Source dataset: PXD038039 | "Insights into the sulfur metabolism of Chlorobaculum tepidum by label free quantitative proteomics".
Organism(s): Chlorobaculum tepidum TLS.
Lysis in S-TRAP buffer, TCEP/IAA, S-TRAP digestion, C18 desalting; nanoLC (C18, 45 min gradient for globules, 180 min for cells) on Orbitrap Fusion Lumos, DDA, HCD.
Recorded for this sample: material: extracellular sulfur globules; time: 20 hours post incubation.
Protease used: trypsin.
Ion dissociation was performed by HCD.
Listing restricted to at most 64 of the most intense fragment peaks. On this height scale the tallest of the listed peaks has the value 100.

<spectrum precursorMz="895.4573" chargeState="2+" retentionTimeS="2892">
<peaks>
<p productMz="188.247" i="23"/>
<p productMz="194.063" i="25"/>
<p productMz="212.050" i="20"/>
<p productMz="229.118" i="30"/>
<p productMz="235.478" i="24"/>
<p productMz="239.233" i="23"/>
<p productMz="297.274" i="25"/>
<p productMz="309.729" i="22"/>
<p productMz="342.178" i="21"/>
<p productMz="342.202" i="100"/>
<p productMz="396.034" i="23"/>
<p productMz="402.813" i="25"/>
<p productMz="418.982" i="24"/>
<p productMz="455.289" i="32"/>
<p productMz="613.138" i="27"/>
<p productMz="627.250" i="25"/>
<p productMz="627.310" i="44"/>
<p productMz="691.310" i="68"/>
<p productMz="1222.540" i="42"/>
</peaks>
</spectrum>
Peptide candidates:
1. IDLLLADVVM(ox)PEM(ox)NGK (good, 90%)
Modifications: oxidation on M10 and oxidation on M13; Calculated mass: 1788.9002 Da; Mass error: -0.1 ppm; Share of listed intensity explained: 51%; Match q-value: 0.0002; Source protein: histidine kinase (CT0531, Q8KF01)
Assigned peaks:
b2	229.12
b3	342.20
b4	455.29
y6-CH4SO	627.31
y6	691.31
y11	1222.54